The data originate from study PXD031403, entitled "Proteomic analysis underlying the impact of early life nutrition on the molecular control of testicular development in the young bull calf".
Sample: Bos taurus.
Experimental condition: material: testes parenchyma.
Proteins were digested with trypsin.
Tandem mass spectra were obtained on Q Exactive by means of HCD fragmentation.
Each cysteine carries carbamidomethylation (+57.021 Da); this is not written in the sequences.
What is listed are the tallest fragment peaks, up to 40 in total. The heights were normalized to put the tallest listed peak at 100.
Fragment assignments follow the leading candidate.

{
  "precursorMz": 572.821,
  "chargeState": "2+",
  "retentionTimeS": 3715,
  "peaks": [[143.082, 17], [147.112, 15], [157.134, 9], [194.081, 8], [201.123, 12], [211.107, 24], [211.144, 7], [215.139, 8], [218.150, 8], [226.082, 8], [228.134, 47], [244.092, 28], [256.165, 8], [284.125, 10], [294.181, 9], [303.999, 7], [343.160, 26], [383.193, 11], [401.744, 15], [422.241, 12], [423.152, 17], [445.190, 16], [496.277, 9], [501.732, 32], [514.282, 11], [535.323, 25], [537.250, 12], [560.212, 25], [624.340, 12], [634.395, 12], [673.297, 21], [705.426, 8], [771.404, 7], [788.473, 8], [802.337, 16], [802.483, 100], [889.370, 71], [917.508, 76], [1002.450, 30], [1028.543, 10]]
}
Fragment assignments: 147.112 [y_1 +K], 294.181 [y_2 +F], 422.241 [y_3 +Q], 535.323 [y_4 +L], 634.395 [y_5 +V], 705.426 [y_6 +A], 802.483 [y_7 +P], 401.744 [y_7^2], 917.508 [y_8 +D], 228.134 [b_2 +VQ], 343.160 [b_3 +D], 1028.543 [y_9-17], 514.282 [y_9-18^2], 211.107 [b_2-17], 244.092 [internal QD], 284.125 [internal DPA], 383.193 [internal DPAV]
Peptide: VQDPAVLQFK
Posterior probability: 0.99
Modifications: none
Organism: Bos taurus
Precursor neutral mass: 1143.627 Da